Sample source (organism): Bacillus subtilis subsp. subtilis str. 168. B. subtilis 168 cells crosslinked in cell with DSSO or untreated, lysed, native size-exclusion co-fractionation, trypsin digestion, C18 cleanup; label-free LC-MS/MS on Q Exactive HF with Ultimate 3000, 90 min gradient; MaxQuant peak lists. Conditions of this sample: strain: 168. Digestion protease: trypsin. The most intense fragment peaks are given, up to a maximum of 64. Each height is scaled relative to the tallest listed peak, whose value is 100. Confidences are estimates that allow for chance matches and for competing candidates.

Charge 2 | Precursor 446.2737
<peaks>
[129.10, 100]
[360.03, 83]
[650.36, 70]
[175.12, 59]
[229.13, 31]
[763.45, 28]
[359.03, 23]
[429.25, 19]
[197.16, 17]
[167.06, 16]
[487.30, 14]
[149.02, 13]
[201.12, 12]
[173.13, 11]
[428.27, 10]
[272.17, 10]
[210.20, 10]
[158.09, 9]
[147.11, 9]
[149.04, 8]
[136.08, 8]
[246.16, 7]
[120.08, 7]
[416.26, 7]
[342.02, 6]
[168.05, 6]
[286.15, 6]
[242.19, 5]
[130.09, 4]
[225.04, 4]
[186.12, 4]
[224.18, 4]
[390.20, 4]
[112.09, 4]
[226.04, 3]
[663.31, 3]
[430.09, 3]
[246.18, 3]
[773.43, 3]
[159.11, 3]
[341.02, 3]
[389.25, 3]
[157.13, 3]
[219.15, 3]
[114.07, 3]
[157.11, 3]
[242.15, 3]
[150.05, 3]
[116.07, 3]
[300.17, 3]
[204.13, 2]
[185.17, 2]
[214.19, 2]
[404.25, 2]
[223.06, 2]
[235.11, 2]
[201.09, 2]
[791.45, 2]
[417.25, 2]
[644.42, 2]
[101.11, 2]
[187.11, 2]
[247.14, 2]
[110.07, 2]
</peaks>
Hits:
1. KIYAIQR (99%)
Mods: none
Molecular formula: C41H70N12O10
Theoretical neutral mass: 890.5338 Da
Precursor error: -1.1 ppm
Protein match: Glycerol uptake operon antiterminator regulatory protein (glpP, P30300)
Observed mass: 890.533 Da
Residues whose order the peaks leave open: I5-Q6
Identified fragments:
ion	m/z
y1 +R	175.12
y3 +IQ	416.26
y4 +A	487.30
y5 +Y	650.36
y6 +I	763.45
b2 +KI	242.19
y1-18	157.11
y1-17	158.09
y2-17	286.15
b2-18	224.18
a1	101.11
a2	214.19
imm R-17	112.09
imm Y	136.08